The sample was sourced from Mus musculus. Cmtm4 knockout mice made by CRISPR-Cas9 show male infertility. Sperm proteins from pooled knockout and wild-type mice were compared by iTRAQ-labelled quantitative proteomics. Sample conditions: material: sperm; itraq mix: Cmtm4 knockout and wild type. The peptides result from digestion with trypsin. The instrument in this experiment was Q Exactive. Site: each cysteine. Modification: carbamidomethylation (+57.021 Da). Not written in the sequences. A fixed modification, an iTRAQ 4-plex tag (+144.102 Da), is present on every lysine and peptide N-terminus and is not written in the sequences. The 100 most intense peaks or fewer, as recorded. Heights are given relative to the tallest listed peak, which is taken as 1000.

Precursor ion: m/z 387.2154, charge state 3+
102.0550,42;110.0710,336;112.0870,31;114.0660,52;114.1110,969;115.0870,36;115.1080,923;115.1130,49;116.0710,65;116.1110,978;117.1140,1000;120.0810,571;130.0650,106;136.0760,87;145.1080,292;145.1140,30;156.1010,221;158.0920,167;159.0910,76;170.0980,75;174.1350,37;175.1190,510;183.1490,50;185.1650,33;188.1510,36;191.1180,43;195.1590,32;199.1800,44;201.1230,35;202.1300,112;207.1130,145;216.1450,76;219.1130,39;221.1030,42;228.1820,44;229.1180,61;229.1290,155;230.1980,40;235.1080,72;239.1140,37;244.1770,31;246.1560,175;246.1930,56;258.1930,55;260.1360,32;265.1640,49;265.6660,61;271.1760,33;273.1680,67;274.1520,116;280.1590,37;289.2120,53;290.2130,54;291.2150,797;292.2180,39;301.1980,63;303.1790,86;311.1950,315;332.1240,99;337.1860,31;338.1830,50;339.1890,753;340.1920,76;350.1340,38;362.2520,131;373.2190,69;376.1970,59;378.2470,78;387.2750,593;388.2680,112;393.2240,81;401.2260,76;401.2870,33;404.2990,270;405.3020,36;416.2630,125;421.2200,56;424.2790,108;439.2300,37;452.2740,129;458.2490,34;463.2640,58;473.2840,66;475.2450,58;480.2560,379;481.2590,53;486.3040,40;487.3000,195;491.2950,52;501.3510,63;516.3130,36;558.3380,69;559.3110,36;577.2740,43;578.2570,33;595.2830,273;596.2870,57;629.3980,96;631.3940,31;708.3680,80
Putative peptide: GHLLDSFAR, 99%
Elemental formula: C49[13C]3H82N15[15N]O14; Calculated monoisotopic mass: 1158.6267 Da; Error: -2.0 ppm; Matched intensity: 64%; Cleavages seen: 8 of 8; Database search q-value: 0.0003; Source protein: Xaa-Pro aminopeptidase 1 (Xpnpep1, Q6P1B1); Location: 465-473; Measured neutral mass: 1158.624 Da; Residues whose order the peaks leave open: none
Fragment assignments:
117.1140	reporter ion
116.1110	reporter ion
114.1110	reporter ion
115.1080	reporter ion
339.1890	b2
120.0810	imm. F
175.1190	y1
480.2560	y4
110.0710	imm. H
311.1950	a2
145.1080	intact tag
595.2830	y5
246.1560	y2
158.0920	y1-NH3
229.1290	y2-NH3
207.1130	int SF-CO
452.2740	b3
202.1300	b1
424.2790	a3
332.1240	int DSF-H2O
393.2240	y3
708.3680	y6
340.1920	b2 iso1
170.0980	b2^2+
235.1080	int SF
229.1180	int LD
376.1970	y3-NH3
596.2870	y5 iso1
481.2590	y4 iso1
115.1130	reporter ion
191.1180	int FA-CO
577.2740	y5-H2O
219.1130	int FA
350.1340	int DSF
174.1350	a1
201.1230	int LD-CO
578.2570	y5-NH3
112.0870	imm. R-NH3